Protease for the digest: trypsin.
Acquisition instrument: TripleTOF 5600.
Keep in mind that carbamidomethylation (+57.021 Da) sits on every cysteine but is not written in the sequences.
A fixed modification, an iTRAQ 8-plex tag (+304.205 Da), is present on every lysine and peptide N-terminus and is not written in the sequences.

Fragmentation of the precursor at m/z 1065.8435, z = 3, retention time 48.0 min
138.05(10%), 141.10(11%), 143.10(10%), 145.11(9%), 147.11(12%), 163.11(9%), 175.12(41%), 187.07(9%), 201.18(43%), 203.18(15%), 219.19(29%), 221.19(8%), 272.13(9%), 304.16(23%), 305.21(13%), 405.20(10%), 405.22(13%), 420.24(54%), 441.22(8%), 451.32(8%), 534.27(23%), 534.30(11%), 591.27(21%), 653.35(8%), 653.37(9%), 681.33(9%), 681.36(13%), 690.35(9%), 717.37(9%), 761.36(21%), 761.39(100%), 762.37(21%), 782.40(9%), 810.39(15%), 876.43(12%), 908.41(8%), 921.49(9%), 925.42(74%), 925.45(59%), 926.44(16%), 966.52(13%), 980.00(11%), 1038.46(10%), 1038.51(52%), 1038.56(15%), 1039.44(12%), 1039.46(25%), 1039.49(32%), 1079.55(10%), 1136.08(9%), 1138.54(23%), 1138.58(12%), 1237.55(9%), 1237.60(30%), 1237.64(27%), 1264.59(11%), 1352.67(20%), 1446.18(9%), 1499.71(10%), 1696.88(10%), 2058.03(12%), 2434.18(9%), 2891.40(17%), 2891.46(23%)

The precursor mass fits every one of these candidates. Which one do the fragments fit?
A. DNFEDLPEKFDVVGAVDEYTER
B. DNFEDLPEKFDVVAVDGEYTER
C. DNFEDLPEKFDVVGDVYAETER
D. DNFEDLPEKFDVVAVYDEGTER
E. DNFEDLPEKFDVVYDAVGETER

Candidate E: DNFEDLPEKFDVVYDAVGETER. Matching the b and y ions to the spectrum gives 18 for A, 18 for B, 18 for C, 19 for D and 21 for E.

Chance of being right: 99%
Assignments: 175.12 is y1; 304.16 is y2; 591.27 is y5; 690.35 is y6; 761.39 is y7; 1039.46 is y9; 1138.54 is y10; 1237.60 is y11; 1499.71 is y13; 966.52 is y14++; 1079.55 is y16++; 1136.08 is y17++; 420.24 is b1; 681.36 is b3; 810.39 is b4; 925.42 is b5; 1038.51 is b6; 1264.59 is b8; 1696.88 is b9; 980.00 is b11++; 2058.03 is b12; 908.41 is b5-NH3; 653.35 is a3; 782.40 is a4; 187.07 is internal-DA; 305.21 is cleaved tag